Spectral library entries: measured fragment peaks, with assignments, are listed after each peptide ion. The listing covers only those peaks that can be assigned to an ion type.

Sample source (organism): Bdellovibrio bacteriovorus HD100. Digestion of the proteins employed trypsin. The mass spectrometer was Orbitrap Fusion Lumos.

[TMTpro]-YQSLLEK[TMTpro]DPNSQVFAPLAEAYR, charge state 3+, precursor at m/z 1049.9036
• mz=305.214 int=13 whole tag
• mz=409.219 int=13 y3
• mz=440.281 int=9 a1
• mz=468.277 int=16 b1
• mz=482.259 int=4 PLAEA internal
• mz=538.261 int=5 y4
• mz=548.336 int=3 K[TMTpro]D internal
• mz=596.335 int=10 b2
• mz=609.295 int=8 y5
• mz=665.352 int=3 b3-18
• mz=683.366 int=14 b3
• mz=735.942 int=15 b7^2+
• mz=778.443 int=3 b4-18
• mz=793.455 int=100 b8^2+
• mz=796.448 int=12 b4
• mz=819.434 int=42 y7
• mz=890.472 int=22 y8
• mz=899.005 int=8 b10^2+
• mz=909.535 int=13 b5
• mz=942.520 int=4 b11^2+
• mz=998.042 int=6 b12-17^2+
• mz=1006.546 int=13 b12^2+
• mz=1037.537 int=28 y9
• mz=1044.230 int=21 precursor-17^3+
• mz=1056.075 int=18 b13^2+
• mz=1129.619 int=8 b14^2+
• mz=1136.600 int=15 y10
• mz=1165.132 int=9 b15^2+
• mz=1264.665 int=7 y11
• mz=1276.691 int=3 y20^2+
• mz=1351.692 int=11 y12
• mz=1545.772 int=5 y14-17
• mz=1562.792 int=84 y14
• mz=1677.821 int=7 y15
Est. probability: 99%

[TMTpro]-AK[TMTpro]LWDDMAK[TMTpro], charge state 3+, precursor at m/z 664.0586
• mz=305.215 int=67 whole tag
• mz=376.251 int=32 b1
• mz=404.779 int=35 b2^2+
• mz=451.320 int=100 y1
• mz=461.322 int=42 b3^2+
• mz=522.355 int=46 y2
• mz=554.365 int=22 b4^2+
• mz=611.874 int=48 b5^2+
• mz=653.394 int=80 y3
• mz=669.390 int=95 b6^2+
• mz=734.910 int=23 b7^2+
• mz=768.423 int=75 y4
• mz=770.426 int=30 b8^2+
• mz=807.955 int=15 y8^2+
• mz=883.453 int=47 y5
• mz=1069.533 int=42 y6
• mz=1222.743 int=15 b5
• mz=1337.782 int=16 b6
Est. probability: 99%

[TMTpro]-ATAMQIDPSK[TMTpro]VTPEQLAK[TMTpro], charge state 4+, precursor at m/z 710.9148
• mz=227.102 int=10 PE internal
• mz=305.213 int=20 whole tag
• mz=355.160 int=28 PEQ internal
• mz=376.252 int=19 b1
• mz=451.319 int=62 y1
• mz=477.297 int=14 b2
• mz=495.301 int=14 y6^2+
• mz=520.341 int=9 a3
• mz=522.355 int=91 y2
• mz=548.332 int=100 b3
• mz=617.391 int=15 PSK[TMTpro] internal
• mz=635.439 int=37 y3
• mz=679.374 int=68 b4
• mz=716.459 int=19 PSK[TMTpro]V internal
• mz=763.497 int=15 y4
• mz=807.433 int=67 b5
• mz=817.508 int=23 PSK[TMTpro]VT internal
• mz=826.469 int=14 b10^2+
• mz=876.000 int=20 b11^2+
• mz=903.554 int=36 y11^2+
• mz=920.518 int=11 b6
• mz=926.530 int=13 b12^2+
• mz=989.587 int=46 y6
• mz=1035.544 int=35 b7
• mz=1090.644 int=8 y7
Est. probability: 99%

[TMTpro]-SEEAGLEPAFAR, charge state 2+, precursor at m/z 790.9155
• mz=229.130 int=7 y2-17
• mz=305.215 int=21 whole tag
• mz=316.164 int=8 PAF internal
• mz=376.196 int=9 y3-17
• mz=392.247 int=15 b1
• mz=521.290 int=10 b2
• mz=544.289 int=15 y5-17
• mz=561.313 int=100 y5
• mz=650.333 int=22 b3
• mz=721.368 int=12 b4
• mz=778.387 int=24 b5
• mz=860.462 int=8 y8
• mz=861.465 int=8 y8 M+1
• mz=891.474 int=13 b6
• mz=892.473 int=14 b6 M+1
• mz=931.498 int=13 y9
• mz=1020.517 int=38 b7
• mz=1021.516 int=40 b7 M+1
• mz=1060.540 int=9 y10
• mz=1188.604 int=6 b9
• mz=1189.595 int=8 y11
Est. probability: 99%